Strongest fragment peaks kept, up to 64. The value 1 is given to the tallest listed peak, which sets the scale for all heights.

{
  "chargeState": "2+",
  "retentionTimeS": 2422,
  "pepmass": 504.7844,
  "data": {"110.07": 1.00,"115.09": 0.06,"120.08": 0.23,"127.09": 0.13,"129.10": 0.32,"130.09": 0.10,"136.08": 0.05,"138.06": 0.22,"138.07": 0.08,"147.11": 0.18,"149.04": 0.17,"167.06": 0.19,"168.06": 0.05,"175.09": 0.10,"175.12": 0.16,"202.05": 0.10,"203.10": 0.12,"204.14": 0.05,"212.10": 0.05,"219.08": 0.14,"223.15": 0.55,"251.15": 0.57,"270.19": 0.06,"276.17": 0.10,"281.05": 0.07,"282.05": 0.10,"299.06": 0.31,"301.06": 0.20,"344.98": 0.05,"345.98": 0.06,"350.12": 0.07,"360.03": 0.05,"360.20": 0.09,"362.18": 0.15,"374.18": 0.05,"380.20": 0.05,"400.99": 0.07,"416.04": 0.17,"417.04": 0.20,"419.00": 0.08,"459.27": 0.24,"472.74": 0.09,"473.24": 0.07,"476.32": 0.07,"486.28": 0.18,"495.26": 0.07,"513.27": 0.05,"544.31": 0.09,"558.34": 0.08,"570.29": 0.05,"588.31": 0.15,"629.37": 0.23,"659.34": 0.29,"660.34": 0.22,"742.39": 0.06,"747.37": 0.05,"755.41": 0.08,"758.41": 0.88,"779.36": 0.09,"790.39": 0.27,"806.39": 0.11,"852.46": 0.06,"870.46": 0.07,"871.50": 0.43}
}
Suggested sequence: HLEAVAAAAR (near certain, 99%)
Modified residues: none; Monoisotopic mass: 1007.5512 Da; Precursor mass error: +3.0 ppm; Bond coverage: 6 of 9; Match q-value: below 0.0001; Stretches of unproven order: none
Fragment matches:
175.12  y1+ +R
459.27  y5+
558.34  y6+ +V
629.37  y7+ +A
758.41  y8+ +E
871.50  y9+ +L
251.15  b2+ +HL
380.20  b3+ +E
362.18  b3-H2O+
223.15  a2+
110.07  imm. H
Likely co-fragmented peptide: AM[Oxidation]MAEVNAR (2+), giving b2+ 219.08, b3+ 350.12, y3+ 360.20, y5+ 588.31, y6+ 659.34, y7+ 790.39

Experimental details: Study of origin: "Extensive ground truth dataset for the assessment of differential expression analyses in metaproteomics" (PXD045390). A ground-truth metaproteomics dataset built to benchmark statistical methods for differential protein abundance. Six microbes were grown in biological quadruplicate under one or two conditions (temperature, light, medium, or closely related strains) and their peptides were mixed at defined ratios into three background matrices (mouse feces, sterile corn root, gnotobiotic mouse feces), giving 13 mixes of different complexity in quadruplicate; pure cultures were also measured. Proteins were digested with trypsin. Tandem mass spectra were obtained on Orbitrap Exploris 480 by means of HCD fragmentation.